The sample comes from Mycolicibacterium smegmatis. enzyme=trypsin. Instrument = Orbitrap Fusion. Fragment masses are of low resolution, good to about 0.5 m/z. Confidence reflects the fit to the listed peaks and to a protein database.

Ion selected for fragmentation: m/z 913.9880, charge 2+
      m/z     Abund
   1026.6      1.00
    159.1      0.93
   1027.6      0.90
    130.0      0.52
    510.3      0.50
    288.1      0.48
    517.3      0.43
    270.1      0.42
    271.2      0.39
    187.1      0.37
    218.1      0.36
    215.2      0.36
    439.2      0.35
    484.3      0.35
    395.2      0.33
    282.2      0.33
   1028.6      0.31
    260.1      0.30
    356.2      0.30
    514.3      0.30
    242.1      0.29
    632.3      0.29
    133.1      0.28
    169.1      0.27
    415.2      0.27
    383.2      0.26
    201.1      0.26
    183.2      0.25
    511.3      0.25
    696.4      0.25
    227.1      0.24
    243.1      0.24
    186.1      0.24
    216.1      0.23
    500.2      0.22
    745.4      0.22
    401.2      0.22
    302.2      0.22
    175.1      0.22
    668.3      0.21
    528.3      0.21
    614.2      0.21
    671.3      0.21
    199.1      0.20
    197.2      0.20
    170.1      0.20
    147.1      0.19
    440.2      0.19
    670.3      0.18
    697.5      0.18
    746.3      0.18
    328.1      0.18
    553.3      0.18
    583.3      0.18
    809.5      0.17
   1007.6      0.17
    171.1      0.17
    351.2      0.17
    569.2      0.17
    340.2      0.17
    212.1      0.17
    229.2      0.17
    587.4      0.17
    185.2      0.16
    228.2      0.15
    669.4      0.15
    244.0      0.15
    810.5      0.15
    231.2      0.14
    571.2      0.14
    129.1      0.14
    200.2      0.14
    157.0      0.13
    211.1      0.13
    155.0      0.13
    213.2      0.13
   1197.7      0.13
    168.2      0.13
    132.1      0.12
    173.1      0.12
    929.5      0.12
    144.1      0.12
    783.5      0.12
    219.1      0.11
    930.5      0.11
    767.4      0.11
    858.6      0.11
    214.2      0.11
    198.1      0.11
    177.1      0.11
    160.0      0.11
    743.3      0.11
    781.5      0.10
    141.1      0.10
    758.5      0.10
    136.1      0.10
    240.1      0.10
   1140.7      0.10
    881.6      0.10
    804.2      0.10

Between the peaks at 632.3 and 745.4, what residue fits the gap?
Observed difference: 113.1. Matching residue: leucine or isoleucine (L/I). Residue mass: 113.1.

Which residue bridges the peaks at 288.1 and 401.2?
Measured gap 113.1 versus residue mass 113.1: a match to leucine or isoleucine (L/I).

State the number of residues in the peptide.
16 residues long.

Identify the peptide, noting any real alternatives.
WTLDDGLPALLDWIAK
Probability: 99%
Lower-ranked matches: -

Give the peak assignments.
y(9)+ 1026.6
b(2)+ 288.1
y(4)+ 517.3
b(2)-H2O+ 270.1
y(2)+ 218.1
a(2)+ 260.1
y(5)+ 632.3
b(3)-H2O+ 383.2
y(2)-NH3+ 201.1
y(6)+ 745.4
b(3)+ 401.2
y(1)+ 147.1
b(6)-H2O+ 670.3
y(1)-H2O+ 129.1
y(8)+ 929.5
y(7)+ 858.6

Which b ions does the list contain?
b2 and b3.

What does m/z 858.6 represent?
m/z: 858.6 | Ion: y(7)+ | Description: the last 7 residues (LLDWIAK), charge 1+

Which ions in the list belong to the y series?
y1, y2, y4, y5, y6, y7, y8 and y9.

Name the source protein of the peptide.
NAD dependent epimerase/dehydratase family protein (MSMEG_0386, A0QPG1), residues 357 to 372 (not unique: other genes encoding it, 1).